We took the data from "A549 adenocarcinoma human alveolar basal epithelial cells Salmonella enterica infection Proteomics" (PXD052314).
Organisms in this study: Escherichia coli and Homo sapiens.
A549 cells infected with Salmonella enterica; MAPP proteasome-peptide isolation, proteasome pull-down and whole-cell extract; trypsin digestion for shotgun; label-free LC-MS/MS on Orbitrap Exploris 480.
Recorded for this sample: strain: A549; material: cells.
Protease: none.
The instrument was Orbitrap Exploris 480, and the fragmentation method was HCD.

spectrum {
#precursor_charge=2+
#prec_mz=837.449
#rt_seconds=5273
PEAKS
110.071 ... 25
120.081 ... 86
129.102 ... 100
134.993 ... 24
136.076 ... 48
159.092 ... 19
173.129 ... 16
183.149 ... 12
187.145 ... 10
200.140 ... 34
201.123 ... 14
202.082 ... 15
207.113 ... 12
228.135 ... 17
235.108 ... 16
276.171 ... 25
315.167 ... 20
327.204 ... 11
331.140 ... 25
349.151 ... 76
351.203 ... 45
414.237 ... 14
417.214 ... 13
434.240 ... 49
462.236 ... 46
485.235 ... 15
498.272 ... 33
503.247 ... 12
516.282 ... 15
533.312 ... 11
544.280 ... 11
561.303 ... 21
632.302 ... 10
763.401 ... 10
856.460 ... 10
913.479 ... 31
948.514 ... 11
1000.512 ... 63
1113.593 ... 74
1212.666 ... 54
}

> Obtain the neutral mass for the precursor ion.
1672.883 Da, the result of (m/z minus 1.00728) times 2.

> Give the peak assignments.
351.203 (y3), 498.272 (y4), 856.460 (y8), 913.479 (y9), 1000.512 (y10), 1113.593 (y11), 1212.666 (y12), 235.108 (b2), 349.151 (b3), 462.236 (b4), 561.303 (b5), 331.140 (b3-H2O), 544.280 (b5-NH3), 207.113 (a2), 434.240 (a4), 533.312 (a5), 173.129 (internal-LS-CO), 200.140 (internal-NI-CO), 201.123 (internal-LS), 202.082 (internal-SN), 228.135 (internal-NI), 276.171 (internal-FK), 315.167 (internal-SNI), 327.204 (internal-NIV), 414.237 (internal-SNIV), 120.081 (immonium F)

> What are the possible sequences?
FSNIVLSGGSTLFKGF
Match confidence: very strong, 99%
Runners-up: -

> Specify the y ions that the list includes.
y3, y4, y8, y9, y10, y11 and y12.

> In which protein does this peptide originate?
Alpha-centractin (ACTR1A, P61163, Homo sapiens), residues 295 to 310.

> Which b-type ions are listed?
b2, b3, b4 and b5.